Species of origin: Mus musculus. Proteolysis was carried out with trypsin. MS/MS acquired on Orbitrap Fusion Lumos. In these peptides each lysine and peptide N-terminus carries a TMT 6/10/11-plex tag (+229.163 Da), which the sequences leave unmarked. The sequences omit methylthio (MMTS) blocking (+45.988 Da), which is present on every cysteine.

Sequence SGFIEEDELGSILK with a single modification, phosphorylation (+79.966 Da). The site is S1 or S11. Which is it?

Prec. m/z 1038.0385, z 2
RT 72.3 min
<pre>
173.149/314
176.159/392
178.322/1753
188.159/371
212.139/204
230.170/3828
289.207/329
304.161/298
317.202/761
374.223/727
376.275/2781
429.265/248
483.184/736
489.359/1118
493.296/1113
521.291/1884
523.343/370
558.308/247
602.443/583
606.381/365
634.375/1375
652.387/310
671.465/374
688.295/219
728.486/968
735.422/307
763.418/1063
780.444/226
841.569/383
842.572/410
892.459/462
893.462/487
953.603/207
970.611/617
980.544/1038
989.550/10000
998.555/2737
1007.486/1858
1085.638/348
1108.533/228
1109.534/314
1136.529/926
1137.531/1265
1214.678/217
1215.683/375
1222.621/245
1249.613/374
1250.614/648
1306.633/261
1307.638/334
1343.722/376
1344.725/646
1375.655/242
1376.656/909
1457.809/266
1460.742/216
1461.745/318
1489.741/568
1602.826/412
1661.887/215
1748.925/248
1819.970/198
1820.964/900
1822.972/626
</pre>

Evidence: b3 at 521.291, b4 at 634.375 and b7 at 1007.486. Fits S11. Does not fit S1. SGFIEEDELGS[Phospho]ILK, with S11 as the site.

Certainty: secure, 99%
Peak assignments: {"230.170": "whole tag", "289.207": "a1", "317.202": "b1", "374.223": "b2", "376.275": "y1", "489.359": "y2", "493.296": "a3", "521.291": "b3", "602.443": "y3", "606.381": "a4", "634.375": "b4", "671.465": "y4-H3PO4", "728.486": "y5-H3PO4", "735.422": "a5", "763.418": "b5", "841.569": "y6-H3PO4", "842.572": "y6-H3PO4 isotope", "892.459": "b6", "893.462": "b6 isotope", "970.611": "y7-H3PO4", "1007.486": "b7", "1085.638": "y8-H3PO4", "1108.533": "a8", "1109.534": "a8 isotope", "1136.529": "b8", "1137.531": "b8 isotope", "1214.678": "y9-H3PO4", "1249.613": "b9", "1306.633": "b10", "1307.638": "b10 isotope", "1343.722": "y10-H3PO4", "1375.655": "b11-H3PO4"}